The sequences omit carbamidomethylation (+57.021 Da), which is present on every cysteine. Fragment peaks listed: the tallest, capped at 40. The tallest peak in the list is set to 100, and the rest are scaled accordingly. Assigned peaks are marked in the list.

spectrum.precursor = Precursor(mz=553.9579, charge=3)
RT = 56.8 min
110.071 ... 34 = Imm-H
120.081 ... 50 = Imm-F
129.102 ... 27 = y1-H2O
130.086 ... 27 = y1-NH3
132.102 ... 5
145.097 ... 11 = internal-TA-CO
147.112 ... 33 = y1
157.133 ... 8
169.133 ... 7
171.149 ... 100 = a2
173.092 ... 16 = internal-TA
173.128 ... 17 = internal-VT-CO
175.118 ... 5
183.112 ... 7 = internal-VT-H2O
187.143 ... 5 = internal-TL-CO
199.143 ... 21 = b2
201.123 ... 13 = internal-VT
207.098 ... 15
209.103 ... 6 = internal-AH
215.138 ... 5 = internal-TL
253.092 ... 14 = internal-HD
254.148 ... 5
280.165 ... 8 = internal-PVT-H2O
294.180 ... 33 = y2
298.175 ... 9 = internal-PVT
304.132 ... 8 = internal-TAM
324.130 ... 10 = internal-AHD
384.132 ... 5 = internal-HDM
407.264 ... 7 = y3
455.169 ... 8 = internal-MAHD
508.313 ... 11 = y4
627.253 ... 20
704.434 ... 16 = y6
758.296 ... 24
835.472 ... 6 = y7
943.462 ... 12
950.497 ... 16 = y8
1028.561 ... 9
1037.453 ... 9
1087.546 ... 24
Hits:
1. VVTAMAHDMPVTLFK - 99%
Molecular formula: C75H122N18O20S2
Calculated mass: 1658.8524 Da
Error: -0.3 ppm
Intensity explained: 79%
Bonds covered: 8 of 14
Order not fixed by the main ion series: T3-H7, P10-V11

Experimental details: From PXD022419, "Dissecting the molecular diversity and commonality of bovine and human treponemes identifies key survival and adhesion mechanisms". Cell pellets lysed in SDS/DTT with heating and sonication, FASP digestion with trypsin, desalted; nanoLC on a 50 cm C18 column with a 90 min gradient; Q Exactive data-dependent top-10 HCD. Sample details: material: cell pellet. Protein digestion was performed with trypsin. Measurements were performed with Q Exactive as the instrument.